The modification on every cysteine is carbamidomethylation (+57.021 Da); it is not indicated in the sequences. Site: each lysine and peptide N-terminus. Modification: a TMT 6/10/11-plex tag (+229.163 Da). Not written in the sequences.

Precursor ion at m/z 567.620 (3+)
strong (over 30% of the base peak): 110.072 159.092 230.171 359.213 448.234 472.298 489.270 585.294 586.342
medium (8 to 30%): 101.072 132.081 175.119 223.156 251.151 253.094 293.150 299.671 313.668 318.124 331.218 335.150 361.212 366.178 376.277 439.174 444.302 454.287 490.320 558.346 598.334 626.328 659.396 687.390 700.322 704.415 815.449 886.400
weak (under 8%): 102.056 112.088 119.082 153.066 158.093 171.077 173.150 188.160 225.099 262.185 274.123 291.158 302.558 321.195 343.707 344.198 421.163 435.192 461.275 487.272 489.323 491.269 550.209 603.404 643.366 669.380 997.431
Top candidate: ELNTQWDHICR
Confidence: 0.99
Formula: C70[13C]4H114N21[15N]O22S; Calculated mass: 1699.8303 Da; Bond coverage: 10 of 10; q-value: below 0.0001; Neutral mass: 1699.838 Da
Fragment annotation:
imm Q 101.072
imm E 102.056
imm H 110.072
imm R-NH3 112.088
y1-NH3 158.093
imm W 159.092
y1 175.119
internal-HI-CO 223.156
internal-DH-CO 225.099
whole tag 230.171
internal-HI 251.151
internal-DH 253.094
internal-IC 274.123
y4^2 293.150
y2-NH3 318.124
a1 331.218
y2 335.150
b1 359.213
internal-DHI 366.178
y6-NH3^2 435.192
internal-WDH 439.174
a2 444.302
y3 448.234
b2-H2O 454.287
b2 472.298
a3 558.346
y4 585.294
b3 586.342
a4 659.396
b4-H2O 669.380
b4 687.390
y5 700.322
b5 815.449
y6 886.400
y7-NH3 997.431

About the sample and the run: The sample derives from Mus musculus. Conditions of this sample: material: skeletal muscle. Cleavage enzyme: trypsin. MS/MS acquired on Q Exactive HF.